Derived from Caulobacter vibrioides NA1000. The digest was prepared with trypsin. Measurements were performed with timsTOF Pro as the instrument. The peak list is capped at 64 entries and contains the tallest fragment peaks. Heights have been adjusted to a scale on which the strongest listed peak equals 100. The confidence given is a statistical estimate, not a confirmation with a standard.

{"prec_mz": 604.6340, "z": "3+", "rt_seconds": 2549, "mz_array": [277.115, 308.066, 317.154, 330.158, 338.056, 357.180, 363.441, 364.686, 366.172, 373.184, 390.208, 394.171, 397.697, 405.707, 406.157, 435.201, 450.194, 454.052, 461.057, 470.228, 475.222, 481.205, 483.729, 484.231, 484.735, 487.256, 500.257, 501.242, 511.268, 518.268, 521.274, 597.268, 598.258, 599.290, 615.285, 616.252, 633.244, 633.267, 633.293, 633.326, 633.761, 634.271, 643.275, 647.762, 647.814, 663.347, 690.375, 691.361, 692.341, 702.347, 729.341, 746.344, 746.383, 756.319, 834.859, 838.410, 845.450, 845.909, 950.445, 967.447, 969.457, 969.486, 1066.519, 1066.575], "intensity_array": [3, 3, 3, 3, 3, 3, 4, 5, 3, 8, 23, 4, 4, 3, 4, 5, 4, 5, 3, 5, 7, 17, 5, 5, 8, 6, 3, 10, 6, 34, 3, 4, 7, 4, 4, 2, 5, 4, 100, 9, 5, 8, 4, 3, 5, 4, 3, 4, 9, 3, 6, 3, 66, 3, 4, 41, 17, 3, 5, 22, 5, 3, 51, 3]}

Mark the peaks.
y3 +QSR = 390.208, y4 +Q = 518.268, y5 +D = 633.293, y5(2+) = 317.154, y6 +I = 746.383, y7 +V = 845.450, b4 = 481.205, b7 +PIF = 838.410, b8 +Q(deam) = 967.447, b8(2+) = 484.231, b9 +V = 1066.519, b11(2+) +ID = 647.814, y3-NH3 = 373.184, y4-H2O = 500.257, y4-NH3 = 501.242, y5-H2O = 615.285, y6-NH3 = 729.341, y6-H2O(2+) = 364.686, b8-H2O(2+) = 475.222, internal-PIFQ(deam) = 487.256

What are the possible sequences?
DLDHPIFQ(deam)VIDQQSR
Estimated confidence: 98%

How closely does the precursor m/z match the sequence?
Theoretical m/z = 604.6356, thus error = -2.6 ppm.

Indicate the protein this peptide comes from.
TonB dependent receptor (CCNA_03615, A0A0H3CDK2), residues 318 to 332.